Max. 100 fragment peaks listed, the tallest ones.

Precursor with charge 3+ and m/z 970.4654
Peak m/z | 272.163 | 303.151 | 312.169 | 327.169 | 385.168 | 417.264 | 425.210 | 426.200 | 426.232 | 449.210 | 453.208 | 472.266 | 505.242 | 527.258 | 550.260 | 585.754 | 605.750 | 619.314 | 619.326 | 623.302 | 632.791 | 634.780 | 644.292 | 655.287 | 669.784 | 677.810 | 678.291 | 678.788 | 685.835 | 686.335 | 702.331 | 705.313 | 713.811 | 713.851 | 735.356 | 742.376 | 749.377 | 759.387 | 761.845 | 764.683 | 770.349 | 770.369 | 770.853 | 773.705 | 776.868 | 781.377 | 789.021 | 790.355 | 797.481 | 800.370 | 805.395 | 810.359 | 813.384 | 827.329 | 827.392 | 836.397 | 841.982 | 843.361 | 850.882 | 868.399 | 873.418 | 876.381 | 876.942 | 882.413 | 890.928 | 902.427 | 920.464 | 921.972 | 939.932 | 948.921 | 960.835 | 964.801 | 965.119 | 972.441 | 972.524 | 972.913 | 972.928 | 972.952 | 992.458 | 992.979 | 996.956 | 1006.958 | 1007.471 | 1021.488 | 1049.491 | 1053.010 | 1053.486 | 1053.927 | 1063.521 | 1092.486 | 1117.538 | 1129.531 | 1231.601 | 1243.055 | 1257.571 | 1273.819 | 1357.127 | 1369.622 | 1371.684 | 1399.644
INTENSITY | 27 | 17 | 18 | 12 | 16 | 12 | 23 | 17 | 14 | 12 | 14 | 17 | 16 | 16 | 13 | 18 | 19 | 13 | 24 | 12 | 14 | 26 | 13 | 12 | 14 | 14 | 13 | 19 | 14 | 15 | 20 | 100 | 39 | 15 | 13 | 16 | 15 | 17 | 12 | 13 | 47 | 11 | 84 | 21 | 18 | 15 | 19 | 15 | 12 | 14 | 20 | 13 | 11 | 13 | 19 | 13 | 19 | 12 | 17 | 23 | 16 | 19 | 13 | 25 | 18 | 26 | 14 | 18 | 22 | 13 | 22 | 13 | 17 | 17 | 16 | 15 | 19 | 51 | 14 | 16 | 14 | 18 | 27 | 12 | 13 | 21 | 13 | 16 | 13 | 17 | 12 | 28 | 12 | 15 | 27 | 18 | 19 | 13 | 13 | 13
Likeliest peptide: TPGAVNAC[Carbamidomethyl]HLSC[Carbamidomethyl]SALLQD[Dehydrated]NIADAVAC[Carbamidomethyl]AK
Est. probability: 30%
Precursor neutral mass: 2908.374 Da
Ions assigned: b14-NH3^2 = 705.313; b15^2 M+1 = 770.853; b15^2 = 770.349; b14^2 = 713.811; y11 = 1129.531; y12 = 1257.571; b12^2 = 634.780; b17-NH3^2 = 882.413; y6 = 619.326; b20^2 = 1053.010; y8 = 805.395; b13^2 M+1 = 678.788; b17^2 = 890.928; y19-NH3^2 = 992.979; y14^2 = 742.376; y13^2 M+1 = 686.335; b13-NH3^2 = 669.784; y13^2 = 685.835; b5 = 426.232; int LQD[Dehydrated]N = 453.208; b13^2 = 678.291; p-NH3^3 = 964.801; b4 = 327.169; b15-NH3^2 = 761.845; y4 = 449.210; b10 = 1021.488

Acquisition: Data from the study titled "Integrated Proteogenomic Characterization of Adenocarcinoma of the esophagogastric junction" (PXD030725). Organism: Homo sapiens. Experimental condition: material: esophagogastric junction tissue. The digestion used trypsin. Instrument of acquisition: autoflex.